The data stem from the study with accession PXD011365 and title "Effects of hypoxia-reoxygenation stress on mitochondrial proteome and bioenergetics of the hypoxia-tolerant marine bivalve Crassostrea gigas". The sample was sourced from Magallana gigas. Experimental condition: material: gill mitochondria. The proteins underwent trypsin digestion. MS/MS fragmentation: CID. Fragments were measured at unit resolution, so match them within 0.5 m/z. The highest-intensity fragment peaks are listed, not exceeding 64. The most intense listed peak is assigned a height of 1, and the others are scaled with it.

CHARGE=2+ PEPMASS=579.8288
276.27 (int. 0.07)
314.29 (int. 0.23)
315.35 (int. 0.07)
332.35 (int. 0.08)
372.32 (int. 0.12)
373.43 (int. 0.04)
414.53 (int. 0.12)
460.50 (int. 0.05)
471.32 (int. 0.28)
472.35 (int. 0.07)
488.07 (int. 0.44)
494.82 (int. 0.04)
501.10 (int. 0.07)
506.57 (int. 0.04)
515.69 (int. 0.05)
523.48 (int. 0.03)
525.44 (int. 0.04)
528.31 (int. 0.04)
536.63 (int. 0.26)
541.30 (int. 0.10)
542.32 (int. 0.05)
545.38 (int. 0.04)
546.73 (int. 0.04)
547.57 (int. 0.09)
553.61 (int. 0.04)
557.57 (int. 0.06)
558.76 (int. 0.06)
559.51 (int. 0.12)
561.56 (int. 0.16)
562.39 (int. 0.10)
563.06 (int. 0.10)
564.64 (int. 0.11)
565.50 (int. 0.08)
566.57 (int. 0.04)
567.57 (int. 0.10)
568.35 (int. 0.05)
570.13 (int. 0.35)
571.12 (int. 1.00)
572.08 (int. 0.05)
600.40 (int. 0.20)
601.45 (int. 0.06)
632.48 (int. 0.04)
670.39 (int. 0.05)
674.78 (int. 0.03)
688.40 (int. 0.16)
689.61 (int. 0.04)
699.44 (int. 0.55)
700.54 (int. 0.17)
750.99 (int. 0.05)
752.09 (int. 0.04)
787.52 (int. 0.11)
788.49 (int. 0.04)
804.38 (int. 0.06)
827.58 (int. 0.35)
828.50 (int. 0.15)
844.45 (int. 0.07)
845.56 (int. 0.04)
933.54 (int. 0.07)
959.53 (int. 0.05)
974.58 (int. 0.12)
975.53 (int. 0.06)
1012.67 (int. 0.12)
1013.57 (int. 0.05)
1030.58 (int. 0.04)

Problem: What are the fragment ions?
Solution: 372.32 y4; 471.32 y5 +V; 600.40 y6 +E; 699.44 y7 +V; 827.58 y8 +K; 414.53 y8²⁺; 974.58 y9 +F; 488.07 y9²⁺; 536.63 y10²⁺ +P; 332.35 b3 +SPF; 559.51 b5 +KV; 688.40 b6 +E; 787.52 b7 +V; 844.45 b8 +G; 1012.67 b10 +PA; 314.29 b3-H2O; 541.30 b5-H2O; 670.39 b6-H2O; 571.12 precursor-H2O²⁺; 373.43 y4 iso1; 472.35 y5 iso1; 601.45 y6 iso1; 700.54 y7 iso1; 788.49 b7 iso1; 828.50 y8 iso1; 845.56 b8 iso1; 975.53 y9 iso1; 1013.57 b10 iso1

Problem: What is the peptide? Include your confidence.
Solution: SPFKVEVGPAK [confident, 99%]

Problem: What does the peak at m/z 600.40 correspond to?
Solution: At m/z 600.40: y6, corresponding to the last 6 residues (EVGPAK), charge 1+.